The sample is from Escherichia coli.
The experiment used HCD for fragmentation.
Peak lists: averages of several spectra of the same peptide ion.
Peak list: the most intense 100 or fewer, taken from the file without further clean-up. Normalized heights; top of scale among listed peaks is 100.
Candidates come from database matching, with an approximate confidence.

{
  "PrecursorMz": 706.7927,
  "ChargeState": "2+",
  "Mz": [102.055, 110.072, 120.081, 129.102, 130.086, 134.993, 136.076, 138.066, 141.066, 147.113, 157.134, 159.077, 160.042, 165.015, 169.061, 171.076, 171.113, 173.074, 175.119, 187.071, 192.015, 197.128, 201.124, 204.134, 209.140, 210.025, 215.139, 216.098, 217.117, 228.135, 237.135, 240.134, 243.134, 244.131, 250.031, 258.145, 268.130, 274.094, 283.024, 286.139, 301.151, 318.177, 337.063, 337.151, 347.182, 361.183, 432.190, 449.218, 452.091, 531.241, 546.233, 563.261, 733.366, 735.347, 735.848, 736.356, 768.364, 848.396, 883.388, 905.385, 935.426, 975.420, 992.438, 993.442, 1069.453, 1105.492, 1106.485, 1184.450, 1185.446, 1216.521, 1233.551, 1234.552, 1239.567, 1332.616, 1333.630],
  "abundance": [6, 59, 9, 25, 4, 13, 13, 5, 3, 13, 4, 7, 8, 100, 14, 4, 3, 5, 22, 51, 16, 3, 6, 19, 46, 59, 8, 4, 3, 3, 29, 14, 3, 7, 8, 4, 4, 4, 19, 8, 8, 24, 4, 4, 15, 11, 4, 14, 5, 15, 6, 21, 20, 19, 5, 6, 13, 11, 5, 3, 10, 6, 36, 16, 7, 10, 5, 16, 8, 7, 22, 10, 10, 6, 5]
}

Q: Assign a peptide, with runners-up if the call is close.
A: EGVC(+31.99)GSDGLNMNGK (confidence 99%)

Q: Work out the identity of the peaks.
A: 187.07 is b2, 992.44 is y10, 129.10 is y1-H2O, 318.18 is y3, 563.26 is y5, 733.37 is y7, 204.13 is y2, 993.44 is y10 M+1, 169.06 is b2-H2O, 449.22 is y4, 147.11 is y1, 848.40 is y8, 935.43 is y9, 286.14 is b3, 301.15 is y3-NH3, 159.08 is a2, 546.23 is y5-NH3, 102.06 is a1, 975.42 is y10-NH3, 258.15 is a3, 432.19 is y4-NH3, 268.13 is b3-H2O, 130.09 is y1-NH3

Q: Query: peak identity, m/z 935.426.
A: The peak at m/z 935.426 belongs to y9, i.e. the last 9 residues (SDGLNMNGK), charge 1+.

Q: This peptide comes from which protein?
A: Succinate dehydrogenase iron-sulfur subunit (sdhB, P07014), residues 57 to 70.

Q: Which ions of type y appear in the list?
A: y1, y2, y3, y4, y5, y7, y8, y9 and y10.